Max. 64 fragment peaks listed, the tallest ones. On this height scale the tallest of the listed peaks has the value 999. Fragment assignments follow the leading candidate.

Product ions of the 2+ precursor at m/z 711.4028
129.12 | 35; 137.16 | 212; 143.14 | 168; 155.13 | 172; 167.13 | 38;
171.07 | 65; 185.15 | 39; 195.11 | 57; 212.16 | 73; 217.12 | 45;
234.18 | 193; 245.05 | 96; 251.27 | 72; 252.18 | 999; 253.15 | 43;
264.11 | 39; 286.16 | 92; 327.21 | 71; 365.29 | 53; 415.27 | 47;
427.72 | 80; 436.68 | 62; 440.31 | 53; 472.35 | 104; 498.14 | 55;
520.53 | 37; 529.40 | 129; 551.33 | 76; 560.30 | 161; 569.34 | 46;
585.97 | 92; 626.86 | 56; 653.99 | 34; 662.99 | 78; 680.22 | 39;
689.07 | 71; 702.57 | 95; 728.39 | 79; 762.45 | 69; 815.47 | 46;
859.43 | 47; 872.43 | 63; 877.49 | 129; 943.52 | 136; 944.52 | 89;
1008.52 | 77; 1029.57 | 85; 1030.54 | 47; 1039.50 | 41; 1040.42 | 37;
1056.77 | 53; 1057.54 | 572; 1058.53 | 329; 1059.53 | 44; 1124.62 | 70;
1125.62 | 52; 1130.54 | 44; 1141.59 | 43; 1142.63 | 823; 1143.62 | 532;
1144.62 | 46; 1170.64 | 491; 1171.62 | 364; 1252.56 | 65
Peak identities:
y1 +K[+8.0142]	155.13
y2 +P	252.18
y3 +I	365.29
b2 +R[+10.0083]P	264.11
b5 +APQ	560.30
b7 +PA	728.39
b8 +S	815.47
b9 +G	872.43
b10 +A	943.52
b10 2+	472.35
b11 +N	1057.54
b11 2+	529.40
b12 +I	1170.64
b12 2+	585.97
y1-H2O	137.16
y2-H2O	234.18
y12-NH3	1141.59
b4-NH3	415.27
b9-H2O 2+	427.72
b11-H2O	1039.50
a11	1029.57
a12	1142.63
parent-H2O 2+	702.57
b10 isotope	944.52
b11 isotope	1058.53
b12 isotope	1171.62
Candidate sequences:
1) R[+10.0083]PAPQPASGANIPK[+8.0142] (0.99)
Modifications: a heavy SILAC label on R1 and a heavy SILAC label on K14 | Molecular formula: C49[13C]12H102N14[15N]6O18 | Calculated monoisotopic mass: 1420.7906 Da | Share of listed intensity explained: 66% | Bond coverage: 9 of 13 | Source protein: Triacylglycerol hydrolase DDHD2 (DDHD2, O94830) | Species: Homo sapiens | Measured neutral mass: 1420.791 Da

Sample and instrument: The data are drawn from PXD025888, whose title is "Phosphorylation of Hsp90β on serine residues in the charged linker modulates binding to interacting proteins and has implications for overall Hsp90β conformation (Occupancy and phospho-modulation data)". The sample analysed here came from Homo sapiens. Data acquired on Orbitrap Fusion. Fragment masses are of low resolution, good to about 0.5 m/z.